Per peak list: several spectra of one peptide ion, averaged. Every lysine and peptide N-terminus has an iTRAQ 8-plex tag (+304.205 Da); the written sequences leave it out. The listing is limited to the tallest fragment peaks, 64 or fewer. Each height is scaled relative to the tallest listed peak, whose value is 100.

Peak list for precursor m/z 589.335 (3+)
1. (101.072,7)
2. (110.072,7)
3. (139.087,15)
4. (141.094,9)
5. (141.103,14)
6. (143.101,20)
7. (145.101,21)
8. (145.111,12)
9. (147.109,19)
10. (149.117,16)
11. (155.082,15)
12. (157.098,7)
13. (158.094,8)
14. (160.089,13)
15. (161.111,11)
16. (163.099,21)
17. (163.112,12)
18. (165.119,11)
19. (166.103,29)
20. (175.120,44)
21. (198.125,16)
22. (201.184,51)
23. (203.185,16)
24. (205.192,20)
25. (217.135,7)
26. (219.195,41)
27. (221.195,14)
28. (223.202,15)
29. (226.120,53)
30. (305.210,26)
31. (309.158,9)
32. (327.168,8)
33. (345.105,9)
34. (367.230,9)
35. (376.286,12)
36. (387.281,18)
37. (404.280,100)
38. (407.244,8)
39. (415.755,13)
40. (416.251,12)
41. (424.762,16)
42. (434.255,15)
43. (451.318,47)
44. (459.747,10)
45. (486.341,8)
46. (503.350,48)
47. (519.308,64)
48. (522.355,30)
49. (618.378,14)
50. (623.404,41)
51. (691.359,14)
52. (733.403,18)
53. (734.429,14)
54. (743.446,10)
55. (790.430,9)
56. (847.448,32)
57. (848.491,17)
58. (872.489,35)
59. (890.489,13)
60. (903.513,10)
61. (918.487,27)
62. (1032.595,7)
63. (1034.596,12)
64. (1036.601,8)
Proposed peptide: VVN[Deamidated]DNAPQTAK
Confidence in the match: almost certain
Close rivals: none close
Mods: deamidation on N3 | Elemental formula: C62[13C]14H128N20[15N]2O25 | Calculated mass: 1764.9831 Da | Intensity explained: 39% | Backbone bonds with an ion: 9 of 10 | From protein: Cell division protein FtsZ (ftsZ, P0A9A6) | Stretches of unproven order: P7-Q8
Fragment ions: 101.07: immonium Q | 305.21: intact tag | 309.16: int. PQT-H2O | 327.17: int. PQT | 345.11: int. N[Deamidated]DN | 367.23: y4-H2O++ | 376.29: a1 | 404.28: b1 | 415.76: y5-H2O++ | 416.25: y5-NH3++ | 424.76: y5++ | 451.32: y1 | 503.35: b2 | 522.36: y2 | 618.38: b3 | 623.40: y3 | 733.40: b4 | 734.43: y4-NH3 | 847.45: b5 | 890.49: a6 | 918.49: b6

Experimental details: The origin of the sample is Escherichia coli. The experiment used HCD for fragmentation.